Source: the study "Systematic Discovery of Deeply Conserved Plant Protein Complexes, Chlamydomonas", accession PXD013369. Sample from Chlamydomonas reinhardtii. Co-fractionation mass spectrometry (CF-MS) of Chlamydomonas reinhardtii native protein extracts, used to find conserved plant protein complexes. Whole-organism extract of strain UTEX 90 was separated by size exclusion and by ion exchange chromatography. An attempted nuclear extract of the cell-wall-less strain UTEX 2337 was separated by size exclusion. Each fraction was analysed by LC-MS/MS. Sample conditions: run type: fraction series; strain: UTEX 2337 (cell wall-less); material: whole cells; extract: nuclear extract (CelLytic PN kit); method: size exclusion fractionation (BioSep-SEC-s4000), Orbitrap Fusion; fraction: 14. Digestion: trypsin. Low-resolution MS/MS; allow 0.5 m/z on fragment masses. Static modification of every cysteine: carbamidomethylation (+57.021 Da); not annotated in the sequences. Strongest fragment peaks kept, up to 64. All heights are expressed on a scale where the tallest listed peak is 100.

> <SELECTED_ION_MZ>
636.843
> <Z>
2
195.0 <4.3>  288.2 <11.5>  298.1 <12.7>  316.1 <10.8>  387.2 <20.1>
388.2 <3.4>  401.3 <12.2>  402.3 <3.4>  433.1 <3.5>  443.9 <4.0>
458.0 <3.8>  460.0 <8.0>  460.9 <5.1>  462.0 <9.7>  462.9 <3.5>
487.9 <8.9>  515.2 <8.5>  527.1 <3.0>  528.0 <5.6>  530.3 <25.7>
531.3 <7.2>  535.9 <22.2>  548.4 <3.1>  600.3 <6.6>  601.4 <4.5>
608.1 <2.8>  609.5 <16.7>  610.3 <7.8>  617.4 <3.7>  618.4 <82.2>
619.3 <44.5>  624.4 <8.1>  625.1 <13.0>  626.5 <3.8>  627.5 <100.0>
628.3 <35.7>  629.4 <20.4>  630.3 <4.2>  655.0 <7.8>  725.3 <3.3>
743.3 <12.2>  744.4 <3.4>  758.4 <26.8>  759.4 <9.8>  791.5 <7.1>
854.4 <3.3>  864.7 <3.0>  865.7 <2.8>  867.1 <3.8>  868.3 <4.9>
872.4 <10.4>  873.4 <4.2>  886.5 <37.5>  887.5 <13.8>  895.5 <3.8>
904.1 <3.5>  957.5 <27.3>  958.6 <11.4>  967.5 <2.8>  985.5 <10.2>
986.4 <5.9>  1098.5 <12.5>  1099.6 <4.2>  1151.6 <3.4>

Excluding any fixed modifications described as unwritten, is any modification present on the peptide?
No.

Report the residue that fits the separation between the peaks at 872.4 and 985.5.
Observed 113.1, residue mass 113.1, matched to leucine or isoleucine (L/I).

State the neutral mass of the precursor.
1271.671 Da, i.e. (m/z − 1.00728) × 2.

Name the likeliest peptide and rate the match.
DSLAQEVEILR
Confidence in the match: very strong, 99%
Other candidates: none

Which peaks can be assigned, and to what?
627.5 -> prec-H2O++; 886.5 -> y7+; 957.5 -> y8+; 758.4 -> y6+; 530.3 -> y4+; 535.9 -> y9++; 629.4 -> y5+; 387.2 -> b4+; 887.5 -> y7+ isotope; 298.1 -> b3-H2O+; 1098.5 -> b10+; 401.3 -> y3+; 743.3 -> b7+; 288.2 -> y2+ or a3+; 958.6 -> y8+ isotope; 316.1 -> b3+; 872.4 -> b8+; 985.5 -> b9+; 759.4 -> y6+ isotope; 515.2 -> b5+; 531.3 -> y4+ isotope; 986.4 -> b9+ isotope; 1099.6 -> b10+ isotope; 630.3 -> y5+ isotope; 873.4 -> b8+ isotope; 443.9 -> y7++; 402.3 -> y3+ isotope; 744.4 -> b7+ isotope; 388.2 -> b4+ isotope; 854.4 -> b8-H2O+; 725.3 -> b7-H2O+; 967.5 -> b9-H2O+

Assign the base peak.
m/z 627.5 is prec-H2O++: the whole peptide after loss of water.

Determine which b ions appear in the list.
b3, b4, b5, b7, b8, b9 and b10.

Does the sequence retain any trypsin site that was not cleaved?
Zero missed sites.

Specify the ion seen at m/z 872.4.
m/z 872.4: b8+, the first 8 residues (DSLAQEVE), charge 1+.